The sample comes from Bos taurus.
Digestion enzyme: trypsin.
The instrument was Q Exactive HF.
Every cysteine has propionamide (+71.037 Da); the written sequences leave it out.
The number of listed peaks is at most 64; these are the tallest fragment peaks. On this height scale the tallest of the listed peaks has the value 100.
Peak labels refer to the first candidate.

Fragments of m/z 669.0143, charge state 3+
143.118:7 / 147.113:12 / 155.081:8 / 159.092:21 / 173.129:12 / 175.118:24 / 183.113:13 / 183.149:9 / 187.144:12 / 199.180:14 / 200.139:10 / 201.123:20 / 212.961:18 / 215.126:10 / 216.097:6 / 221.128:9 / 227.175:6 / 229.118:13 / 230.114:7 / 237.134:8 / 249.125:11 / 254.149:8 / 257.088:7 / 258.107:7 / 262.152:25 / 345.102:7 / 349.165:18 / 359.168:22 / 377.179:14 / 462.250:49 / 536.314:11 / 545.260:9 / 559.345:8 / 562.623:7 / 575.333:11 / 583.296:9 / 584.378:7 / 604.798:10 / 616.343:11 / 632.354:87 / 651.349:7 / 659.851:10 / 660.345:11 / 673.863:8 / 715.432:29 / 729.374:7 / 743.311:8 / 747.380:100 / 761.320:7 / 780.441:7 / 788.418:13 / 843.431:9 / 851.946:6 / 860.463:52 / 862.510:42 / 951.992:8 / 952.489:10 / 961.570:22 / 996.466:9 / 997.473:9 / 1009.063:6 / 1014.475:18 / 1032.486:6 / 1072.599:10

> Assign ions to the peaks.
y1 +R: 175.118
y2 +C: 349.165
y3 +I: 462.250
y4 +I: 575.333
y5 +G: 632.354
y6 +D: 747.380
y7 +L: 860.463
b2 +LS: 201.123
b5 +SQE: 545.260
b10: 1032.486
y6-H2O: 729.374
y7-NH3: 843.431
b2-H2O: 183.113
b10-H2O: 1014.475
a2: 173.129
internal LL-CO: 199.180
internal SQ: 216.097
internal LL: 227.175
internal LD: 229.118
internal QE-CO: 230.114
internal QE: 258.107

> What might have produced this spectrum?
LSSQEESIGTLLDGIICR
Est. probability: 99%
Not ruled out: n/a
Probable second peptide in the scan: FTQVFGVLDALK, 2+, precursor 669.38. Ions: y1 147.113, b2 249.125, b3 377.179, y5 559.345, y7 715.432, y9 961.570